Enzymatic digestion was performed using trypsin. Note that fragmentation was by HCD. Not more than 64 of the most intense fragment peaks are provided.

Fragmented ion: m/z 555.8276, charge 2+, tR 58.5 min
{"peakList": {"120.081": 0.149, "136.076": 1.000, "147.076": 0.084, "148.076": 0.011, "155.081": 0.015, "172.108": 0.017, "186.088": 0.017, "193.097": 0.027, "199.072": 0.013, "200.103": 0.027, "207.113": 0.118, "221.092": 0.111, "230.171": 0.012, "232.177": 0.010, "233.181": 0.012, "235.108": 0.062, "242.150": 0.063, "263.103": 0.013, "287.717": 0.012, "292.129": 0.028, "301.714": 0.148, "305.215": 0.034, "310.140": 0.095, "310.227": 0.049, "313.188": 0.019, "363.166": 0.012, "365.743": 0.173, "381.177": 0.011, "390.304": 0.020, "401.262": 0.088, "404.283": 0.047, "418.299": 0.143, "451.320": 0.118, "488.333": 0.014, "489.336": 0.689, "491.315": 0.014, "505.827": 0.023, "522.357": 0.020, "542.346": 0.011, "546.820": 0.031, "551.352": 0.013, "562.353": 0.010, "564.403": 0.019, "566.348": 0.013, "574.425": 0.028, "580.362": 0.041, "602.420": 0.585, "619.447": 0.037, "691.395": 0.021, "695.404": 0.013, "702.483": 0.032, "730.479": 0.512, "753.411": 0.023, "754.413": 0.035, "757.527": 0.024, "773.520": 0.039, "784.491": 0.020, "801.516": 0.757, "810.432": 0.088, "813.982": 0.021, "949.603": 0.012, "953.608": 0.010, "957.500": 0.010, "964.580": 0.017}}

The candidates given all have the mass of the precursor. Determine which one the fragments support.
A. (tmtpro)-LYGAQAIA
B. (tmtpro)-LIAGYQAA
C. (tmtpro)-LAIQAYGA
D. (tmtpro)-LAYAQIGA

(C)
Matched b and y fragment ions: 1 for A, 2 for B, 9 for C and 4 for D.

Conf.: high, 99%
Peaks accounted for: y(2) = 147.08 | y(3) = 310.14 | y(4) = 381.18 | b(1) = 418.30 | b(2) = 489.34 | b(3) = 602.42 | b(4) = 730.48 | b(5) = 801.52 | b(6) = 964.58 | y(3)-H2O = 292.13 | y(4)-H2O = 363.17 | b(5)-NH3 = 784.49 | a(1) = 390.30 | a(3) = 574.43 | a(4) = 702.48 | a(5) = 773.52 | precursor-H2O 2+ = 546.82 | int. QA-CO = 172.11 | int. YG-CO = 193.10 | int. QA = 200.10 | int. AY-CO = 207.11 | int. YG = 221.09 | int. AY = 235.11 | int. IQ = 242.15 | int. AIQ = 313.19 | imm Y = 136.08 | intact tag = 305.22